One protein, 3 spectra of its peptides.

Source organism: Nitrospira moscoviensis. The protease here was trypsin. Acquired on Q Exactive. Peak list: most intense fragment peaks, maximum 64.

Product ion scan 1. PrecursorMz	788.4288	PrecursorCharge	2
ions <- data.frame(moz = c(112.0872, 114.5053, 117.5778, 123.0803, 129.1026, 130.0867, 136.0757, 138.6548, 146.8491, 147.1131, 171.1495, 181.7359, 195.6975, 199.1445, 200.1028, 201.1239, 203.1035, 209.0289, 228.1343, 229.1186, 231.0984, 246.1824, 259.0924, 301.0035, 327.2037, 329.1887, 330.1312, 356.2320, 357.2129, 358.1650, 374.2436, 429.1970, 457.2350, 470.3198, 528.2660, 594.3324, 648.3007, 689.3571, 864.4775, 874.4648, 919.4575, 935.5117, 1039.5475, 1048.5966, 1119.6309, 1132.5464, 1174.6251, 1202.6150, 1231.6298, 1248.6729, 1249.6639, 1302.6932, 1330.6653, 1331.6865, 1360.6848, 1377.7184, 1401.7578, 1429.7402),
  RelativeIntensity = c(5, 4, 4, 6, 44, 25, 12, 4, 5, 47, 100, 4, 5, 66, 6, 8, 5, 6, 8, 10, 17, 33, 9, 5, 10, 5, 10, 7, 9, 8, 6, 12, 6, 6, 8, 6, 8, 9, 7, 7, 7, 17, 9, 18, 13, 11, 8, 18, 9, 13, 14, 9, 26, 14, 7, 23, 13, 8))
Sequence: VVEEALARNGYQVK 99%
Peak identities:
mz,ion
112.0872,R-NH3 immonium
129.1026,y1-H2O
130.0867,y1-NH3
136.0757,Y immonium
147.1131,y1
171.1495,a2
199.1445,b2
201.1239,int(VE-CO)
228.1343,int(QV)
229.1186,int(VE)
231.0984,int(EE-CO)
246.1824,y2
259.0924,int(EE)
330.1312,int(EEA)
356.2320,y3-H2O
357.2129,y3-NH3
358.1650,int(VEE)
374.2436,y3
429.1970,int(VEEA)
457.2350,b4
528.2660,b5
594.3324,y5
689.3571,y12 2+
864.4775,y7
935.5117,y8
1039.5475,b10
1048.5966,y9
1119.6309,y10
1174.6251,a11
1202.6150,b11
1231.6298,y11-NH3
1248.6729,y11
1330.6653,b12
1360.6848,y12-NH3
1377.7184,y12
1401.7578,a13
1429.7402,b13

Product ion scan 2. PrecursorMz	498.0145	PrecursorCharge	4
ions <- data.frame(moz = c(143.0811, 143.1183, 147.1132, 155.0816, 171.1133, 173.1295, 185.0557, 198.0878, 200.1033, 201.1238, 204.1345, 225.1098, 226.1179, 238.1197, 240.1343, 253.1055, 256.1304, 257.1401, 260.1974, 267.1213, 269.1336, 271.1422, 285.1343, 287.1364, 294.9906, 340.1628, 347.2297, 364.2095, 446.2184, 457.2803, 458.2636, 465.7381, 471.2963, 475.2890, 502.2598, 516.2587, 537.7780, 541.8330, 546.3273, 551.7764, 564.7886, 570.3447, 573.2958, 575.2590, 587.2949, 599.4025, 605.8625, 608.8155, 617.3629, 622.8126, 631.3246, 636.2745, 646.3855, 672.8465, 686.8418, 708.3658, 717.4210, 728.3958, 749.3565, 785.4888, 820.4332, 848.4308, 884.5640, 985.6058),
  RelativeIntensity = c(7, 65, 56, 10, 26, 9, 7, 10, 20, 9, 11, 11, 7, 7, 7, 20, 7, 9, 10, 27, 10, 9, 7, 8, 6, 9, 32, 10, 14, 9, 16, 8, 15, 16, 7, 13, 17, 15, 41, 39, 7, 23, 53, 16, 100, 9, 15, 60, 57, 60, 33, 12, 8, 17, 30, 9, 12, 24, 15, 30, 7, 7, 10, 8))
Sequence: RMSAEAQRTAAAQAAQSLK 99%
Peak identities:
mz,ion
143.0811,int(AA)
147.1132,y1
173.1295,int(SL-CO)
200.1033,int(AQ)
201.1238,int(SL)
260.1974,y2
271.1422,int(AAQ)
287.1364,int(AQS)
347.2297,y3
364.2095,y7-H2O 2+
446.2184,b4
457.2803,y4-H2O
458.2636,y4-NH3
465.7381,b8 2+
475.2890,y4
516.2587,b9 2+
546.3273,y5
551.7764,b10 2+
575.2590,b5
587.2949,b11 2+
617.3629,y6
622.8126,b12 2+
686.8418,b13 2+
728.3958,y7-NH3

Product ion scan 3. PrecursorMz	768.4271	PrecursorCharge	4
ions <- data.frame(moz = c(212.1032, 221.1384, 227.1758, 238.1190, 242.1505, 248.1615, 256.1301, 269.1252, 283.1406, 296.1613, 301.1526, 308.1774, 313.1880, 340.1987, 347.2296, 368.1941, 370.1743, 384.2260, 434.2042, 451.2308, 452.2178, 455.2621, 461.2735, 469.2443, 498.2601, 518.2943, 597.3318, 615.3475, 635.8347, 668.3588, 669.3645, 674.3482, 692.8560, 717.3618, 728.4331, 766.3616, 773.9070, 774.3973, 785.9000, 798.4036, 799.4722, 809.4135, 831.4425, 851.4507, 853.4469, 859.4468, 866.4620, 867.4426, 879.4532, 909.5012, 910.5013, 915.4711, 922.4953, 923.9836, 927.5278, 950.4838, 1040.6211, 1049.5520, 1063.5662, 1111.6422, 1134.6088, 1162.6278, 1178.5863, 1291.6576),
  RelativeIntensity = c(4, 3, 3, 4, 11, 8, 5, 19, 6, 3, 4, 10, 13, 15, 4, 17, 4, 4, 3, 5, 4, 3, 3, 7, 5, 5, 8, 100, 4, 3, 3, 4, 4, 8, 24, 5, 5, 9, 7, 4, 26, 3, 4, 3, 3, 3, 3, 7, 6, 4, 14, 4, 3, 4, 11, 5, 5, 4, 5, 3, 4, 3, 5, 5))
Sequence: VSNPASLEVAGFRNQYLIALQALPGNVTK 99%
Peak identities:
mz,ion
212.1032,int(NP)
227.1758,int(LI)
238.1190,int(PAS-H2O)
242.1505,int(LQ)
248.1615,y2
256.1301,int(PAS)
269.1252,int(PGN)
283.1406,b3-H2O
301.1526,b3
308.1774,y6 2+
313.1880,int(ALQ)
347.2296,y3
368.1941,int(PGNV)
370.1743,int(SNPA)
384.2260,int(ALQA)
451.2308,b5-H2O
452.2178,b5-NH3
455.2621,y9-H2O 2+
461.2735,y4
469.2443,b5
498.2601,int(PASLE)
518.2943,y5
597.3318,y6-H2O
615.3475,y6
669.3645,b7
728.4331,y7
785.9000,b15 2+
798.4036,b8
799.4722,y8
867.4426,b16 2+
879.4532,b9-H2O
910.5013,y9-NH3
915.4711,b17-NH3 2+
923.9836,b17 2+
927.5278,y9
1040.6211,y10
1063.5662,b20-H2O 2+
1111.6422,y11

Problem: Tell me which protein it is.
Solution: Lipoprotein (NITMOv2_3711, A0A0K2GGL1).

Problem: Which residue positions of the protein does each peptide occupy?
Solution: RMSAEAQRTAAAQAAQSLK (110-128), VVEEALARNGYQVK (149-162), VSNPASLEVAGFRNQYLIALQALPGNVTK (179-207).

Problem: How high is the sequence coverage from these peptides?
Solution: They account for 62 of the protein's 252 residues (25%).